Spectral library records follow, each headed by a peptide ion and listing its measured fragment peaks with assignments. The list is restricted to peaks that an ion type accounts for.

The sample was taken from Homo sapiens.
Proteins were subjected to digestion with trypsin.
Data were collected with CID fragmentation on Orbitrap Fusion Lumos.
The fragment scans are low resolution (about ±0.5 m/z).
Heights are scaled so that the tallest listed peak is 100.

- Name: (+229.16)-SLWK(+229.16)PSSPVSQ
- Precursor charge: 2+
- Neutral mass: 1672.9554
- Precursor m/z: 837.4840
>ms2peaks
317.18=7 [b(1)+]
402.23=4 [a(2)+]
430.23=26 [y(4)+ or b(2)+]
517.24=5 [y(5)+]
579.40=11 [b(6)++]
588.31=6 [a(3)+]
613.88=8 [y(9)-H2O++ or b(7)-H2O++]
616.31=15 [b(3)+]
622.89=36 [y(9)++ or b(7)++]
683.28=3 [y(7)-H2O+]
701.34=39 [y(7)+]
702.54=6 [y(7)+ 13C]
721.00=100 [b(9)++]
764.56=90 [b(10)++]
828.73=28 [precursor-H2O++]
945.70=10 [a(4)+]
973.83=82 [b(4)+]
1058.83=21 [y(8)+]
1157.84=6 [b(6)+]
1216.74=3 [a(7)+]
1244.94=38 [y(9)+ or b(7)+]
1357.94=6 [y(10)+]
1440.91=3 [b(9)+]
1527.92=3 [b(10)+]
//
Confidence in the match: high, 99%